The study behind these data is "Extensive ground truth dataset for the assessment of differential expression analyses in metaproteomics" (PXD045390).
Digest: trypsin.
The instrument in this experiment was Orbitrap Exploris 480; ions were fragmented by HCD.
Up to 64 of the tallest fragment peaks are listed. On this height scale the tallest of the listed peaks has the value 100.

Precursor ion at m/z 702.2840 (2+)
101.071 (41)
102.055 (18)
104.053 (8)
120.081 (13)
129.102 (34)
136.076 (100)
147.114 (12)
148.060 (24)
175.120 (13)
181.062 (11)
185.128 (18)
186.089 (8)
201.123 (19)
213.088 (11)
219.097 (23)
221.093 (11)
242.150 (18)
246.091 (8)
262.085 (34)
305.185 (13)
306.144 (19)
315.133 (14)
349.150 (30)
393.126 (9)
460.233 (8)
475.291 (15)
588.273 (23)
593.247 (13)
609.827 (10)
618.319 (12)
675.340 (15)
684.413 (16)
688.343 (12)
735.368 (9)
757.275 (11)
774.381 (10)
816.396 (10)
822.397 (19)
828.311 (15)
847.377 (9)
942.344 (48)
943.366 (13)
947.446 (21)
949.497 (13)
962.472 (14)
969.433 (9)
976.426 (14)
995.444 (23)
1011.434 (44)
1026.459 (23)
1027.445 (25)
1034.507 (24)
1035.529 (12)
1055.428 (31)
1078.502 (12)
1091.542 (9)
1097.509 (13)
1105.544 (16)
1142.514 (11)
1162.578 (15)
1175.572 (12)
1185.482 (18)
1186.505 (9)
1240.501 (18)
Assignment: NMM(+15.99)PSGM(+15.99)YPGMR 0.70 or NM(+15.99)MPSGM(+15.99)YPGMR 0.20
The fragments leave the site open.
Precursor neutral mass: 1402.553 Da
Assignments (best match): Imm-M at 104.053 | Imm-Y at 136.076 | y1 at 175.120 | b2 at 246.091 | b3 at 393.126 | y4 at 460.233 | y9-64 at 947.446 | y9 at 1011.434